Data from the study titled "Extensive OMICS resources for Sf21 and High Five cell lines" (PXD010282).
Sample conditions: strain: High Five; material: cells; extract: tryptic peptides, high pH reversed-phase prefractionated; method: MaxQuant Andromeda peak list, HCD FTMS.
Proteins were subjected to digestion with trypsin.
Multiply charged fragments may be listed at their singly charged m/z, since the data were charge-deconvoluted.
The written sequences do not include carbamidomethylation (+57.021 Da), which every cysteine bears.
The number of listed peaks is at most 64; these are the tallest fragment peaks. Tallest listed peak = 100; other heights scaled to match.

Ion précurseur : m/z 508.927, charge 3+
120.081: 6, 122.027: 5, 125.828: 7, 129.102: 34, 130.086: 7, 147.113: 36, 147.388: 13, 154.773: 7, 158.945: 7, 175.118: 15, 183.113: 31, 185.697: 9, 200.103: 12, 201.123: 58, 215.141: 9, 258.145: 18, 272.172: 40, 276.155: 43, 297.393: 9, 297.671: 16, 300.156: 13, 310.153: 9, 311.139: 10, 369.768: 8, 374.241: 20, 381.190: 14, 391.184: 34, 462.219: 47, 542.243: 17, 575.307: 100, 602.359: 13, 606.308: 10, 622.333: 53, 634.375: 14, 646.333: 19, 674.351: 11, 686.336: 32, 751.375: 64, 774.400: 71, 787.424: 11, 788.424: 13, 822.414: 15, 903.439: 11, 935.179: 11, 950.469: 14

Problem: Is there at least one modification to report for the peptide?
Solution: None to report.

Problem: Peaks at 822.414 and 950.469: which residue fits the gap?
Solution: The gap comes to 128.055. The residue that fits is glutamine (Q), residue mass 128.059.

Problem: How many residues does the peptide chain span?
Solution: Length: 14 residues.

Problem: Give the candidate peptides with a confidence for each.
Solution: TAHAQLEAQLADEK, 0.99

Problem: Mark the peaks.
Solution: 129.102 (y1-H2O), 130.086 (y1-NH3), 147.113 (y1), 200.103 (int(AQ)), 258.145 (y2-H2O), 276.155 (y2), 300.156 (int(LAD)), 310.153 (b3), 381.190 (b4), 391.184 (y3), 462.219 (y4), 575.307 (y5), 622.333 (b6), 686.336 (y6-NH3), 751.375 (b7), 774.400 (y7), 822.414 (b8), 903.439 (y8), 950.469 (b9)

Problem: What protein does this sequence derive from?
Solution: TATA element modulatory factor (LOC113498367, A0A7E5W0R4, Trichoplusia ni), residues 986 to 999.

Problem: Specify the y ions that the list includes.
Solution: y1, y2, y3, y4, y5, y7 and y8.